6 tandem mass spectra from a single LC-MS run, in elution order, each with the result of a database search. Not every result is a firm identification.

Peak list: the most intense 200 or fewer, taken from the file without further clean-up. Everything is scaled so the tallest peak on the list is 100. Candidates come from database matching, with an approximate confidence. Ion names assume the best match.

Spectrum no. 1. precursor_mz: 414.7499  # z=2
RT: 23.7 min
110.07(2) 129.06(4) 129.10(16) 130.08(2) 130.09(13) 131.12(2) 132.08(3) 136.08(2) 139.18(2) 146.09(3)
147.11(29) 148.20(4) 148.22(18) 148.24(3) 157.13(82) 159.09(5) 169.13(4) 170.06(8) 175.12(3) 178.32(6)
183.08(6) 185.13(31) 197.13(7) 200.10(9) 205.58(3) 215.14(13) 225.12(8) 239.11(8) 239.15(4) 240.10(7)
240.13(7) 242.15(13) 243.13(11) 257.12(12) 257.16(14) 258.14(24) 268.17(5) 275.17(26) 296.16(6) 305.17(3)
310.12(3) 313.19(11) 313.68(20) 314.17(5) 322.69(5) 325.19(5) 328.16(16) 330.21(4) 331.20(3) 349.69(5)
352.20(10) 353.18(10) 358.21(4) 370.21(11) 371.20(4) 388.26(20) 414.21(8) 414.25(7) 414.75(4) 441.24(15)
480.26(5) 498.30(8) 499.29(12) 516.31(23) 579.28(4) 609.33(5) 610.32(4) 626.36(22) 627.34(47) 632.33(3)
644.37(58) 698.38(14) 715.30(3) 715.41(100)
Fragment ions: [(147.11, "y1 +K"), (275.17, "y2 +Q"), (388.26, "y3 +L"), (516.31, "y4 +Q"), (644.37, "y5 +Q"), (322.69, "y5(2+)"), (185.13, "b2 +AL"), (313.19, "b3 +Q"), (441.24, "b4 +Q"), (129.10, "y1-H2O"), (130.09, "y1-NH3"), (257.16, "y2-H2O"), (258.14, "y2-NH3"), (498.30, "y4-H2O"), (499.29, "y4-NH3"), (627.34, "y5-NH3"), (314.17, "y5-NH3(2+)"), (296.16, "b3-NH3"), (157.13, "a2"), (414.75, "p(2+)"), (242.15, "LQ internal"), (257.12, "QQ internal"), (370.21, "LQQ internal")]
Top candidate: ALQQLQK, probability 0.75; else other, probability 0.25
Observed mass: 827.485 Da

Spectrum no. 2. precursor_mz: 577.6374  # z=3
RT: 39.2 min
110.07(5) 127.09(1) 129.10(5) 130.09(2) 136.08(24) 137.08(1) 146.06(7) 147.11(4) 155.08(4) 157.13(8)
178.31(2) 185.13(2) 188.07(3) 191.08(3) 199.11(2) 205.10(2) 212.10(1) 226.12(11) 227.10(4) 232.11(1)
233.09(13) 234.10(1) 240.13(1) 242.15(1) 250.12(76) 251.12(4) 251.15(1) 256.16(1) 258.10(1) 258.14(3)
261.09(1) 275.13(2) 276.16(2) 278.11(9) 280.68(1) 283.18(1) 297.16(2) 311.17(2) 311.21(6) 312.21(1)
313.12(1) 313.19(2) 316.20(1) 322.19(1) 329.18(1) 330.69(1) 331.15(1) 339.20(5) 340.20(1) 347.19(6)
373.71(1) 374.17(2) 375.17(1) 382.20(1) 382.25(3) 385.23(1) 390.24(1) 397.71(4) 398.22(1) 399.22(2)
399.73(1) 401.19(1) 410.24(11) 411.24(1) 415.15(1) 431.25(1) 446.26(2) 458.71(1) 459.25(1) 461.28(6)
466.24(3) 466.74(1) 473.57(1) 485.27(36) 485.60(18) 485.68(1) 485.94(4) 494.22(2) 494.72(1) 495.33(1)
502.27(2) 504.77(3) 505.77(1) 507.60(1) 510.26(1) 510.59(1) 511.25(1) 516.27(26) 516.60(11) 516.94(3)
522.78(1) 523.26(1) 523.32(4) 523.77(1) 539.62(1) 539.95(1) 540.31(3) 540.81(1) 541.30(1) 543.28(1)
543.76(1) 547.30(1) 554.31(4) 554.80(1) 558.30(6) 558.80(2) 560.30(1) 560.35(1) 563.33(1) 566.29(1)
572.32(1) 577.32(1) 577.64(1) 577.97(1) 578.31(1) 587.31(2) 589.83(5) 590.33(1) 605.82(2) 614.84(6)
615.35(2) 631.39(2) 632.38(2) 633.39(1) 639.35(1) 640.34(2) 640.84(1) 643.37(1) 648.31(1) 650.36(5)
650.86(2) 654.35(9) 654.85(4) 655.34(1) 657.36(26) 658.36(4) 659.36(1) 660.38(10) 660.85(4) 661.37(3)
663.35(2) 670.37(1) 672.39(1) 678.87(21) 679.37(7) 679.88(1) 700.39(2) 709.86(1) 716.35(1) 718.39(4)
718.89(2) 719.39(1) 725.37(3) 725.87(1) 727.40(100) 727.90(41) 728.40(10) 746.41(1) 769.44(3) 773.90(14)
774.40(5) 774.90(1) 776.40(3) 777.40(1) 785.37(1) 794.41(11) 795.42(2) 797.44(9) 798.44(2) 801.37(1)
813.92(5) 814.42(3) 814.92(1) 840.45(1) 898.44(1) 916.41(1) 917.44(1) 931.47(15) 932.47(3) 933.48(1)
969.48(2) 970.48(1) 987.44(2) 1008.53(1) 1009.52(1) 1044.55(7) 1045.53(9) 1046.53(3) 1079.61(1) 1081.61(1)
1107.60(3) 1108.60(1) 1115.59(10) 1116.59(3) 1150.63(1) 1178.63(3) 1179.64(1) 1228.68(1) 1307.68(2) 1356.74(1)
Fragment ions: [(147.11, "y1 +K"), (390.24, "y3 +SR"), (461.28, "y4 +A"), (560.35, "y5 +V"), (280.68, "y5(2+)"), (631.39, "y6 +A"), (316.20, "y6(2+)"), (746.41, "y7 +D"), (373.71, "y7(2+)"), (1045.53, "y10 +PSD"), (587.31, "y11(2+) +K"), (660.85, "y12(2+) +F"), (725.37, "y13(2+) +E"), (773.90, "y14(2+) +P"), (516.27, "y14(3+)"), (185.13, "b2 +AL"), (129.10, "y1-H2O"), (130.09, "y1-NH3"), (157.13, "a2"), (577.64, "p(3+)"), (516.60, "y14(3+) M+1"), (516.94, "y14(3+) M+2"), (725.87, "y13(2+) M+1"), (774.40, "y14(2+) M+1"), (774.90, "y14(2+) M+2"), (1046.53, "y10 M+1")]
Top candidate: ALPEFKPSDDAVASRK, probability 0.90
Mods: none; Molecular formula: C76H123N21O25; Calculated mass: 1729.8999 Da; Observed mass: 1729.890 Da

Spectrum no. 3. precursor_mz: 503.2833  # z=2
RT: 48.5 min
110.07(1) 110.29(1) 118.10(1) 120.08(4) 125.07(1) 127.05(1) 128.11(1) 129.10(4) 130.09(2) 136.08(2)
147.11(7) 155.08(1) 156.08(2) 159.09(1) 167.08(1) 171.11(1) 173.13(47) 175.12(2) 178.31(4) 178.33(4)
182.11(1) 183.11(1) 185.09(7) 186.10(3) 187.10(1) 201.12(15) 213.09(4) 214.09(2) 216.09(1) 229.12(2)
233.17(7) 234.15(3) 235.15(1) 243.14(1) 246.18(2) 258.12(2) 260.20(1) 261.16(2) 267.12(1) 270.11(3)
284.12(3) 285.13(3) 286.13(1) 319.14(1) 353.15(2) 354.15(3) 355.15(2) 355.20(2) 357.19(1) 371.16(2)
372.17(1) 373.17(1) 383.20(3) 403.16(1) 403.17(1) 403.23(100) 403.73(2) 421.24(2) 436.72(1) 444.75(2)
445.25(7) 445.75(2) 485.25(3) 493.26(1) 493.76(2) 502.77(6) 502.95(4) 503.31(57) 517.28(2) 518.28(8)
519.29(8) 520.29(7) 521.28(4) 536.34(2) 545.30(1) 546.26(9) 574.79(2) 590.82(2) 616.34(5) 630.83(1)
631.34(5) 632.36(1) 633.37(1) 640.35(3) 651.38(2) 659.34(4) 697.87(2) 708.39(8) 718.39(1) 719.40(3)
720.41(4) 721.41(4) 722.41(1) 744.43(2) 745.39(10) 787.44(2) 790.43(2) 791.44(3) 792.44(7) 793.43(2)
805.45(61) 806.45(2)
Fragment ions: [(147.11, "y1 +K"), (260.20, "y2 +I"), (536.34, "y4 +LY"), (651.38, "y5 +D"), (708.39, "y6 +G"), (805.45, "y7 +P"), (403.23, "y7(2+)"), (201.12, "b2 +TV"), (355.20, "b4 +PG"), (129.10, "y1-H2O"), (130.09, "y1-NH3"), (787.44, "y7-H2O"), (183.11, "b2-H2O"), (173.13, "a2"), (155.08, "PG internal"), (229.12, "DL internal"), (270.11, "PGD internal"), (383.20, "PGDL internal"), (546.26, "PGDLY internal"), (659.34, "PGDLYI internal"), (136.08, "imm(Y)"), (403.73, "y7(2+) M+1"), (806.45, "y7 M+1")]
Top candidate: TVPGDLYIK, probability 0.80; else other, probability 0.20
Observed mass: 1004.552 Da

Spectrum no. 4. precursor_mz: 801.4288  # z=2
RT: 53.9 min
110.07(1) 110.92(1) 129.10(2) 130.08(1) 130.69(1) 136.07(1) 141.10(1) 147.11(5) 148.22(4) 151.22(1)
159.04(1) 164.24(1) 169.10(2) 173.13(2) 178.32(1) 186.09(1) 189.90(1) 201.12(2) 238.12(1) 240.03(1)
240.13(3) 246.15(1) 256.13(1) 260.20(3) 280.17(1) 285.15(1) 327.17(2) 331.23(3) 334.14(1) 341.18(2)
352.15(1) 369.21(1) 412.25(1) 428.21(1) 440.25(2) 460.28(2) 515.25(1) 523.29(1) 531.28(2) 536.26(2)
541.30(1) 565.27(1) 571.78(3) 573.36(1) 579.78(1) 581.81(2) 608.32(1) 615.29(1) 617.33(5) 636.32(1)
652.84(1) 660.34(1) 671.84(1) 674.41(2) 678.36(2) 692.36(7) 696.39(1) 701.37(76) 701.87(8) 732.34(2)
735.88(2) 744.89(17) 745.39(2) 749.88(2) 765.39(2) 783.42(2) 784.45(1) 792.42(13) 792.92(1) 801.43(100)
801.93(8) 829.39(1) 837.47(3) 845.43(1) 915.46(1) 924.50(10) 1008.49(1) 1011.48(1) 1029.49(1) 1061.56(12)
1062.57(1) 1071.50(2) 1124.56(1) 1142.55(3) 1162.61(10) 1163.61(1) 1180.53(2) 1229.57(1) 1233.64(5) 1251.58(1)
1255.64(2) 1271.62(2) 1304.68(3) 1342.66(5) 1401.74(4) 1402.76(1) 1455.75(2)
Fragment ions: no assignments
Top candidate: none found
Observed mass: 1600.843 Da

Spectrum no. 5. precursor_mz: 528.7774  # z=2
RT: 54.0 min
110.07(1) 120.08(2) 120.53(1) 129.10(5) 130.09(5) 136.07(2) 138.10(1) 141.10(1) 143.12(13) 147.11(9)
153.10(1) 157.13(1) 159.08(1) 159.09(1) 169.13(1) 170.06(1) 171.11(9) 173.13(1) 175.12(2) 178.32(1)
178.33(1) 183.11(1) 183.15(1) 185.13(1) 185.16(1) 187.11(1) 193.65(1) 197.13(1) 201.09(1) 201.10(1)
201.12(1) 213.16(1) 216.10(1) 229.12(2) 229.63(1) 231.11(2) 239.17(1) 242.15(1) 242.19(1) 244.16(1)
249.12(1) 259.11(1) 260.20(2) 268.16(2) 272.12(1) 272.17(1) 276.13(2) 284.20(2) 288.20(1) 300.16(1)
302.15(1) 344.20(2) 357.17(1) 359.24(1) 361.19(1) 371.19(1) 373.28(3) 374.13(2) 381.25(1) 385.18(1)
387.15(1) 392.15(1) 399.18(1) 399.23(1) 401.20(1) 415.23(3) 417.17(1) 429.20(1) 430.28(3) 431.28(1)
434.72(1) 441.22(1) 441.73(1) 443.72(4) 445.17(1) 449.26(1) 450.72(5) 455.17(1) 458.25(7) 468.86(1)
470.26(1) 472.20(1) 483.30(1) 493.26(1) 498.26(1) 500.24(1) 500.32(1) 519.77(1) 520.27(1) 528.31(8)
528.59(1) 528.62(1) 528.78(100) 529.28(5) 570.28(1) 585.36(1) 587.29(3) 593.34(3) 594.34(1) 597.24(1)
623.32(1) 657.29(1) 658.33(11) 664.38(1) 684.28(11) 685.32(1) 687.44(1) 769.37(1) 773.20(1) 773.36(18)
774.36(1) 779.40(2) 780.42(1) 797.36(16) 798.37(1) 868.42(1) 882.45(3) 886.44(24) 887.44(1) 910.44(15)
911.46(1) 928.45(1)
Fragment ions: [(175.12, "y1 +R"), (361.19, "y2 +W"), (458.25, "y3 +P"), (587.29, "y4 +E"), (658.33, "y5 +A"), (773.36, "y6 +D"), (886.44, "y7 +L"), (443.72, "y7(2+)"), (493.26, "y8(2+) +V"), (171.11, "b2 +AV"), (284.20, "b3 +L"), (470.26, "b5 +DA"), (441.22, "y3-NH3"), (868.42, "y7-H2O"), (434.72, "y7-H2O(2+)"), (153.10, "b2-H2O"), (143.12, "a2"), (519.77, "p-H2O(2+)"), (528.78, "p(2+)"), (185.16, "VL-CO internal"), (201.09, "AE internal"), (201.12, "LD-CO internal"), (213.16, "VL internal"), (229.12, "LD internal"), (300.16, "LDA internal"), (429.20, "LDAE internal"), (159.09, "imm(W)"), (529.28, "p(2+) M+1"), (774.36, "y6 M+1"), (887.44, "y7 M+1")]
Top candidate: AVLDAEPWR, probability 0.98
Mods: none; Molecular formula: C48H73N13O14; Calculated mass: 1055.5400 Da; Observed mass: 1055.540 Da

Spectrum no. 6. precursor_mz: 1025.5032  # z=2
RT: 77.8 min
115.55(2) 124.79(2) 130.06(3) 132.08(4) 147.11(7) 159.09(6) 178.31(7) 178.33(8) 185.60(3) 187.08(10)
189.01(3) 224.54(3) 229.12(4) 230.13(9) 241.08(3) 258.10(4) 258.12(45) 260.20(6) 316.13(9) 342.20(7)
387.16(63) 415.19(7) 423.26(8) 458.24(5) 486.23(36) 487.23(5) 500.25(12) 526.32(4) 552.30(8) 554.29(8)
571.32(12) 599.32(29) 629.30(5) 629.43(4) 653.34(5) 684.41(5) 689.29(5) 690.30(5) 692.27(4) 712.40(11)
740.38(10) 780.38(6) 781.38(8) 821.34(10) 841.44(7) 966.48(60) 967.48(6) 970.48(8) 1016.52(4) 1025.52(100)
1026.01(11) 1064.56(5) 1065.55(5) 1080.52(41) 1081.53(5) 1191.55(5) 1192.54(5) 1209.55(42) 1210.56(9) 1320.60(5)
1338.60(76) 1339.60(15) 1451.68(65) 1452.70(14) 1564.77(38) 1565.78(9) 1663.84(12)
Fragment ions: [(147.11, "y1 +K"), (1080.52, "y10"), (1209.55, "y11 +E"), (1338.60, "y12 +E"), (1451.68, "y13 +L"), (599.32, "b5"), (712.40, "b6 +L"), (841.44, "b7 +E"), (970.48, "b8 +E"), (1191.55, "y11-H2O"), (1192.54, "y11-NH3"), (1320.60, "y12-H2O"), (1210.56, "y11 M+1"), (1339.60, "y12 M+1"), (1452.70, "y13 M+1")]
Top candidate: EAIRELEETLEMDLSSGK, probability 0.80; else other, probability 0.20
Observed mass: 2048.992 Da

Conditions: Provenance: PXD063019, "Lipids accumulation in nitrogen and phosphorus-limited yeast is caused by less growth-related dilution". Organisms in this study: Yarrowia lipolytica and Rhodotorula toruloides. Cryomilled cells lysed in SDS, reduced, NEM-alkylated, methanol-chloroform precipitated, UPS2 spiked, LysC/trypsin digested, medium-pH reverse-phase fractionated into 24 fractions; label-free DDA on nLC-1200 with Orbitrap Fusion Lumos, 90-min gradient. Sample conditions: strain: IFO0880; material: cells; method: label-free data-dependent acquisition, Orbitrap Fusion Lumos. Protein cleavage by trypsin. MS2 fragmentation method: HCD.